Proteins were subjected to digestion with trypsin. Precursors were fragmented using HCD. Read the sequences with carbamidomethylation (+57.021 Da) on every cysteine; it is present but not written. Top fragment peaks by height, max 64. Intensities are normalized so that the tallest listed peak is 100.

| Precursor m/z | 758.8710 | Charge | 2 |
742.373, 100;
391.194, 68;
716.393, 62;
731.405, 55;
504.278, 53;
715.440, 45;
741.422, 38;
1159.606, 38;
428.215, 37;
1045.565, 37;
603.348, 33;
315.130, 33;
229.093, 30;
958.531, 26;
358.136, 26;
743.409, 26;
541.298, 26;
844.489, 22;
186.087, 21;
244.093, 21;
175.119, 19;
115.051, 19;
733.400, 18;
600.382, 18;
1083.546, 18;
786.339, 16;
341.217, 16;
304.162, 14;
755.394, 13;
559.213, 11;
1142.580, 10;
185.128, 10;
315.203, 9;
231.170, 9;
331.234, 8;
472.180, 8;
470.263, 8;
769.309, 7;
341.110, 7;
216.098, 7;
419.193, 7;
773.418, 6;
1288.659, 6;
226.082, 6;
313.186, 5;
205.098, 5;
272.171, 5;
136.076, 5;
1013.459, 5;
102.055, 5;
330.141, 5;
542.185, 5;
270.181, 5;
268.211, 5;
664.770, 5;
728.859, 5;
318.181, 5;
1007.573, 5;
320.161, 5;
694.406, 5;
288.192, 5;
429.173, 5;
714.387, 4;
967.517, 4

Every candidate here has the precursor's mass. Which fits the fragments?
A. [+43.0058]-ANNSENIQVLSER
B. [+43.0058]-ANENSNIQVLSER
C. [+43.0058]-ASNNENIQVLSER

Answer: B, [+43.0058]-ANENSNIQVLSER. How many b and y ions match? 14 for A, 18 for B and 12 for C.

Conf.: confident
Peak labels: y1 175.119; y2 304.162; y3 391.194; y4 504.278; y5 603.348; y6 731.405; y7 844.489; y8 958.531; y9 1045.565; y10 1159.606; y11 1288.659; b1 115.051; b2 229.093; b3 358.136; b4 472.180; b5 559.213; b7 786.339; b9 1013.459; y10-NH3 1142.580; b3-NH3 341.110; b5-NH3 542.185; b7-NH3 769.309; a3 330.141; int(NE-CO) 216.098; int(NE-H2O) 226.082; int(NE) 244.093; int(IQV) 341.217; imm(E) 102.055